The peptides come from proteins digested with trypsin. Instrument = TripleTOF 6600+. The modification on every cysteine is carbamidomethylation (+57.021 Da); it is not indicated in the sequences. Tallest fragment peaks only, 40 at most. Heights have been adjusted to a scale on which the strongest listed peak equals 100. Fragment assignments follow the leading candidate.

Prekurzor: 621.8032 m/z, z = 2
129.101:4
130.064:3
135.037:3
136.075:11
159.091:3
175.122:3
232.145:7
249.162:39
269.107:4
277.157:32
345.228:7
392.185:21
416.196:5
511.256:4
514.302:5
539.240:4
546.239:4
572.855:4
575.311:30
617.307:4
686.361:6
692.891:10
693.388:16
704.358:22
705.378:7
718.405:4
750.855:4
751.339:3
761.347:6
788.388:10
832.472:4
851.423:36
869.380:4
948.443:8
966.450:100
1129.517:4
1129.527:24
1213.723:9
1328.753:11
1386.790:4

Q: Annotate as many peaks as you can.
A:
- y1, 175.122
- y3, 345.228
- y5, 575.311
- y6, 704.358
- y7, 851.423
- y8, 966.450
- y9, 1129.517
- b2, 277.157
- b3, 392.185
- b4, 539.240
- y8-H2O, 948.443
- b6-H2O, 751.339
- a2, 249.162
- a4, 511.256
- imm(Y), 136.075

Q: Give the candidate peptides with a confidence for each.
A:
1. LYDFETELGR [confident, 99%]

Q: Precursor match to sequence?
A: From the calculated m/z, 621.8037, an error of -0.8 ppm follows.

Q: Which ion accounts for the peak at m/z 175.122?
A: For m/z 175.122, the assignment is y1: the last residue (R), charge 1+.

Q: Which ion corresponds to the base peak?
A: The peak at m/z 966.450 is assigned to y8, which represents the last 8 residues (DFETELGR), charge 1+.

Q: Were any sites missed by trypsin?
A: There are none.